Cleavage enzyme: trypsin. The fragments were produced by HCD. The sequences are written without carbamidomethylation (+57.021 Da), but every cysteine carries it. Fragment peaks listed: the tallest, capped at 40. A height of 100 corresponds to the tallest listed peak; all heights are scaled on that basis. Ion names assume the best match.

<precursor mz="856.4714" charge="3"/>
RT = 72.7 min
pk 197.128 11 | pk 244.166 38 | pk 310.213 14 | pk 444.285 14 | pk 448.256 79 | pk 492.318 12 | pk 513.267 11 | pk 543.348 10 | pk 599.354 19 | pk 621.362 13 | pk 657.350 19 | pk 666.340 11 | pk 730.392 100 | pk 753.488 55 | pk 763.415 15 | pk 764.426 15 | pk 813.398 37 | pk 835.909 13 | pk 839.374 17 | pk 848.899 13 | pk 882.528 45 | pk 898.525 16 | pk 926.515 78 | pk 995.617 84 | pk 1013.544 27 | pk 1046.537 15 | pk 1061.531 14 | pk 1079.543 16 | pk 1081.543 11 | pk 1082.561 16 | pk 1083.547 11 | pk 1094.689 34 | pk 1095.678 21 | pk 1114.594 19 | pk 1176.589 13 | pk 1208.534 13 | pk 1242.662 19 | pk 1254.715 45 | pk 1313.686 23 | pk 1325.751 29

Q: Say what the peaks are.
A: y2 +PK at 244.166, y4 +SI at 444.285, y5 +V at 543.348, y7 +PI at 753.488, y8 +E at 882.528, y9 +I at 995.617, y10 +V at 1094.689, y11 +C at 1254.715, y12 +A at 1325.751, b5 at 599.354, b6 +M at 730.392, b8 +PV at 926.515, b9 +S at 1013.544, b10 +T at 1114.594, b11 +Q at 1242.662, b12 +A at 1313.686, b12++ at 657.350, a8 at 898.525, internal-PV at 197.128, internal-PIV at 310.213, internal-PVSTQ at 513.267

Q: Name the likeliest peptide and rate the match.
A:
  LSREIMPVSTQACVIEPIVSIPK (prob. 99%)

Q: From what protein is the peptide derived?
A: Histone acetyltransferase KAT6A (KAT6A, Q92794), residues 1175 to 1197.